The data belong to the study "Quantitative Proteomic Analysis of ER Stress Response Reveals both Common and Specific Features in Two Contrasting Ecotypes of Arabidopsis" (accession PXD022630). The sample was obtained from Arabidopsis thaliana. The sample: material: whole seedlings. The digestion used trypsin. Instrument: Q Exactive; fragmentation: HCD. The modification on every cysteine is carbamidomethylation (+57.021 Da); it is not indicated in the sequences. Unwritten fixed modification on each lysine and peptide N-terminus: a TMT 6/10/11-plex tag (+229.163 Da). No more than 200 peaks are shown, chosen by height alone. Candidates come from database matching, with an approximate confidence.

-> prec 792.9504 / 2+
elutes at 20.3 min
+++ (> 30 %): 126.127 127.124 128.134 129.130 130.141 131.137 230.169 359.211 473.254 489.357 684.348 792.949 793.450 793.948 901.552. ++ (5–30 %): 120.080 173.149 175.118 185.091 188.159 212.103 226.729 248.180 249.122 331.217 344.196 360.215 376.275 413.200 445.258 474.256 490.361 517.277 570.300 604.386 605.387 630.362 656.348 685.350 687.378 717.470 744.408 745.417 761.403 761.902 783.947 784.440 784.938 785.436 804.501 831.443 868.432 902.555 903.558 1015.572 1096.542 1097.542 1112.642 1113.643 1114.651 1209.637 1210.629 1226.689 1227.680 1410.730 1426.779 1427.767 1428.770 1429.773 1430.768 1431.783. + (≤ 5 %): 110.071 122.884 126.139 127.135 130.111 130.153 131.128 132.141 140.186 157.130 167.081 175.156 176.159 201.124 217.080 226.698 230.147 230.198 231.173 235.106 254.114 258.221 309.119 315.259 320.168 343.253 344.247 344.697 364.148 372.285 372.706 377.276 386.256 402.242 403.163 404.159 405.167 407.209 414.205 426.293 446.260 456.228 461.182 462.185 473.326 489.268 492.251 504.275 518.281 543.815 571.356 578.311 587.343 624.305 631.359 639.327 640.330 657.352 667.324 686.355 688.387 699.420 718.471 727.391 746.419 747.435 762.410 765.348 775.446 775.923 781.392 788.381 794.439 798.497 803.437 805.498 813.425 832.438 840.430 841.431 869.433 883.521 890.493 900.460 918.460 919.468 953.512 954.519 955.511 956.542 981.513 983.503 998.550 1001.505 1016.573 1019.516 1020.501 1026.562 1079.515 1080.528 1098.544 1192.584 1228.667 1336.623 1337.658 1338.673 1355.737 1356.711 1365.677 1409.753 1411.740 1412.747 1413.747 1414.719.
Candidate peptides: {"ENPNPSLDLK": 0.99}
Elemental formula: C64[13C]8H119N15[15N]2O22; Bonds covered: 9 of 9; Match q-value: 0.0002; Measured neutral mass: 1583.886 Da
Interpreted peaks:
reporter 126.13
reporter 127.12
reporter 127.14
reporter 128.13
reporter 129.13
reporter 130.14
reporter 131.14
reporter 13C 132.14
internal PS-H2O 167.08
internal PS 185.09
internal SL 201.12
internal NP 212.10
whole tag 230.17
whole tag 13C 231.17
a1 331.22
b1 359.21
b1 13C 360.22
y1 376.28
y1 13C 377.28
internal PSLD 413.20
internal PSLD 13C 414.21
a2 445.26
a2 13C 446.26
b2-NH3 456.23
b2 473.25
b2 13C 474.26
y2 489.36
y2 13C 490.36
b3 570.30
y3 604.39
y3 13C 605.39
a4 656.35
a4 13C 657.35
b4-NH3 667.32
b4 684.35
b4 13C 685.35
b4 13C2 686.36
y4 717.47
y4 13C 718.47
b5 781.39
precursor-H2O 2+ 783.95
precursor-NH3 2+ 784.44
precursor-NH3 2+ 13C 784.94
precursor-NH3 2+ 13C2 785.44
precursor 2+ 792.95
precursor 2+ 13C 793.45
precursor 2+ 13C2 793.95
precursor 2+ 13C3 794.44
y5 804.50
y5 13C 805.50
a6 840.43
a6 13C 841.43
b6 868.43
b6 13C 869.43
y6 901.55
y6 13C 902.56
y6 13C2 903.56
a7 953.51
a7 13C 954.52
b7 981.51
b8-NH3 1079.52
b8-NH3 13C 1080.53
b8 1096.54
b8 13C 1097.54
b8 13C2 1098.54
y8 1112.64
y8 13C 1113.64
y8 13C2 1114.65
b9-NH3 1192.58
b9 1209.64
b9 13C 1210.63
y9 1226.69
y9 13C 1227.68
y9 13C2 1228.67
Probably mixed in: LIDQVPESNSVR/2 at m/z 793.44, with y1 175.12, b3 571.36, b4 699.42, y7 788.38, b5 798.50, b11 1411.74